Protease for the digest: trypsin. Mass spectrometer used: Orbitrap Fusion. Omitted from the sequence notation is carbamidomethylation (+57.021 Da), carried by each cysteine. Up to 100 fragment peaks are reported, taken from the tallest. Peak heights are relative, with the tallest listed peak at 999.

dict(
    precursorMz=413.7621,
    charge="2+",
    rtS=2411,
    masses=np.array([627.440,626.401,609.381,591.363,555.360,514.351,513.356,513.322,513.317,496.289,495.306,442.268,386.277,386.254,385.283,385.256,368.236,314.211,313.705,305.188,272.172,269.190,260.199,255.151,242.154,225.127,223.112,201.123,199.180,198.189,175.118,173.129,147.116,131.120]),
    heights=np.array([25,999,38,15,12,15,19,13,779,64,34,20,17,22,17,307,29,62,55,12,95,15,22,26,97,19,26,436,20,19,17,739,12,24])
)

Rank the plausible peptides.
VTLQLPR [0.85] / SLLQPIR [0.10]
Another sequence also explains some of the peaks.

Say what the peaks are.
y5: 626.401
y4: 513.317
a2: 173.129
b2: 201.123
y3: 385.256
y2: 272.172
y4-NH3: 496.289
b3: 314.211
y5++: 313.705
y5-NH3: 609.381
y4-H2O: 495.306
y3-NH3: 368.236
b4: 442.268
y1: 175.118
y5-NH3++: 305.188
b5: 555.360

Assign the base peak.
The peak at m/z 626.401 is assigned to y5, which represents the last 5 residues (LQLPR), charge 1+.